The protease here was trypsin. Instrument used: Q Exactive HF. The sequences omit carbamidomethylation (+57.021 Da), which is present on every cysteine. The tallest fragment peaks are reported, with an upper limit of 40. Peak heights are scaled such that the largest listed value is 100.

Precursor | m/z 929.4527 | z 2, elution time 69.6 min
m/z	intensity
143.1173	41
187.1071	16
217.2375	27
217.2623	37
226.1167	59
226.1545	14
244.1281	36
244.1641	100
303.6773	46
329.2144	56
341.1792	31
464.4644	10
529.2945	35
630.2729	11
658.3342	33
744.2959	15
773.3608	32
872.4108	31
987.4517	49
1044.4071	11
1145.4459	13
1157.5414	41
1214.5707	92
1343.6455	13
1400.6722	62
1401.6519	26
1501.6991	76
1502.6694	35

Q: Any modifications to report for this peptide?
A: No modifications to list.

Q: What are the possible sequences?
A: VSGITGEGGIDVDEGDIPK
Match probability: 0.90

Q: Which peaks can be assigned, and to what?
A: 244.16 (y2), 529.29 (y5), 658.33 (y6), 773.36 (y7), 987.45 (y9), 1157.54 (y11), 1214.57 (y12), 1343.65 (y13), 1400.67 (y14), 1501.70 (y15), 187.11 (b2), 244.13 (b3), 226.15 (y2-H2O), 226.12 (b3-H2O)

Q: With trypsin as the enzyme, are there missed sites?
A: Zero missed sites.

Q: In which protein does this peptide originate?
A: PTS system sucrose-specific EIIBCA component (bglP, Q9KJ80), residues 81 to 99 (other genes whose proteins hold it: 1).

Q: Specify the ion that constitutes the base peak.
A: At m/z 244.1641 the ion is y2, which denotes the last 2 residues (PK), charge 1+.

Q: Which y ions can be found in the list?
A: y2, y5, y6, y7, y9, y11, y12, y13, y14 and y15.